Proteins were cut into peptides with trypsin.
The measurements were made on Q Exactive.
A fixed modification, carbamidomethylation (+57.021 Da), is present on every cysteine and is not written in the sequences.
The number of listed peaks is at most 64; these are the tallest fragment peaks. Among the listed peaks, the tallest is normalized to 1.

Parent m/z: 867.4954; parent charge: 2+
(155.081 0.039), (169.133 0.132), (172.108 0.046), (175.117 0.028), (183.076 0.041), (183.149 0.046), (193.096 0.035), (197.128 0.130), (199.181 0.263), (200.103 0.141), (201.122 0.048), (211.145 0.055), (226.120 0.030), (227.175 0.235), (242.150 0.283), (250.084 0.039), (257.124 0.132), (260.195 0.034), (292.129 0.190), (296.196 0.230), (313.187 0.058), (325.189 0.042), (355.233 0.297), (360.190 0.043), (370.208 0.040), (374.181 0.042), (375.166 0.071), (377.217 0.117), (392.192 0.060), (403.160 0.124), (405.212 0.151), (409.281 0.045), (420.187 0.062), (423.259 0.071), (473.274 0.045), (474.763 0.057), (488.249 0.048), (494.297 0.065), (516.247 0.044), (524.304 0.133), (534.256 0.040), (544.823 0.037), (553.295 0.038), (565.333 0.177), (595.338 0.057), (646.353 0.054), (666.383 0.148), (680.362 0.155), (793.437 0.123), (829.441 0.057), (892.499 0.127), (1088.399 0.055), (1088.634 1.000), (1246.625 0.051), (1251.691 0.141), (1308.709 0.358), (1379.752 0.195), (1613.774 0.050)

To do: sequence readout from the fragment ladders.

The precursor ion at m/z 867.4954 carries charge 2+, so its neutral mass is 1732.976 Da.

From a start of water plus a proton (19.018), the y ions read from the C-terminal end:
y2 260.195: +241.177 = perhaps K + L/I (order unknown)
y3 423.259: +163.064 = Y
y4 494.297: +71.038 = A
y5 565.333: +71.036 = A
y6 680.362: +115.029 = D
y7 793.437: +113.075 = L/I
y8 892.499: +99.062 = V
y10 1088.634: +196.135 = perhaps P + V (order unknown)
y11 1251.691: +163.057 = Y
y12 1308.709: +57.018 = G
y13 1379.752: +71.043 = A
Between the last y ion and the whole peptide (MH+): 354.23 = an unread stretch

b ladder from the N-terminus, baseline proton = 1.007:
b2 227.175: +226.168 = possibly L/I + L/I
b3 355.233: +128.058 = Q
b 646.353: +291.120 = perhaps Q + Y (order unknown)

Together the steps give [gap 226.168]QAGY[gap 196.135]VLDAAY[gap 241.177], with each open stretch written as its mass. I and L are not distinguished.

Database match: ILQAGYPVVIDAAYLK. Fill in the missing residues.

- IL: calculated 226.168, observed 226.168
- PV: calculated 196.121, observed 196.135
- LK: calculated 241.179, observed 241.177
Peptide mass: 1732.976 Da (calculated).

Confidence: 99%
Assignments: 169.13: int PV-CO; 172.11: int QA-CO; 197.13: int PV; 199.18: a2; 200.10: int QA; 227.18: b2; 242.15: int LQ; 257.12: int QAG; 260.20: y2; 292.13: int AGY; 296.20: int PVV; 313.19: int LQA; 355.23: b3; 360.19: int YPV; 370.21: int LQAG; 409.28: int PVVI; 420.19: int QAGY; 423.26: y3; 494.30: y4; 524.30: int PVVID; 544.82: y10 2+; 565.33: y5; 646.35: b6; 680.36: y6; 793.44: y7; 892.50: y8; 1088.63: y10; 1251.69: y11; 1308.71: y12; 1379.75: y13